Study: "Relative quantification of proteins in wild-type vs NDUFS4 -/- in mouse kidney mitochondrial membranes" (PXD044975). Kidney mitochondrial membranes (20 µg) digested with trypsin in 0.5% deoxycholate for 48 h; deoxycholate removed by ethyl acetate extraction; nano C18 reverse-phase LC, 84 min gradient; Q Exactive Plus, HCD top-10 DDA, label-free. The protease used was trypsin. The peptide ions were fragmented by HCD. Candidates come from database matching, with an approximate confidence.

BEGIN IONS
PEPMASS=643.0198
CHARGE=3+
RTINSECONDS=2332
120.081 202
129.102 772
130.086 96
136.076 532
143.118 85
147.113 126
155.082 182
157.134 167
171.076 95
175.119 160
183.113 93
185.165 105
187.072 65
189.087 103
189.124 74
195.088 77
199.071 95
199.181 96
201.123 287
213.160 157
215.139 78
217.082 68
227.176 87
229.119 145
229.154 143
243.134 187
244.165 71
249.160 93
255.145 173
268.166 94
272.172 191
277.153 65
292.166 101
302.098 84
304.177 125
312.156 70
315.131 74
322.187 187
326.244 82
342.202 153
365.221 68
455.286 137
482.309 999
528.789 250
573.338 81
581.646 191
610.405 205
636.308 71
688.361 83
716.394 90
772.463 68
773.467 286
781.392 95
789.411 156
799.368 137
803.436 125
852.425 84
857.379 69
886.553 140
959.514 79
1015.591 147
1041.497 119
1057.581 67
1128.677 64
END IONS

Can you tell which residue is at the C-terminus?
Arginine, R.

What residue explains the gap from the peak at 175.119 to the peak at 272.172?
Spacing 97.053 -> proline (P), residue mass 97.053.

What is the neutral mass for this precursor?
It comes to 1926.038 Da, via (m/z − 1.00728) × 3.

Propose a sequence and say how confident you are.
ALHGEQYLELYKPLPR
Probability correct: 99%
Alternatives: none

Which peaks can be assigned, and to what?
y(1) +R = 175.119, y(2) +P = 272.172, y(4) +PL = 482.309, y(5) +K = 610.405, y(6) +Y = 773.467, y(7) +L = 886.553, y(8) +E = 1015.591, y(9) +L = 1128.677, y(13)++ = 803.436, y(14)+++ +H = 581.646, b(3) +ALH = 322.187, b(6) +GEQ = 636.308, b(7) +Y = 799.368, b(9) +LE = 1041.497, y(2)-NH3 = 255.145, b(3)-H2O = 304.177, a(2) = 157.134, int GEQ = 315.131, Imm-Y = 136.076
Probably co-isolated: DIPGLTDTTVPR [z=2] - b(2) = 229.119, y(5) = 573.338, y(6) = 688.361, y(7) = 789.411, y(9) = 959.514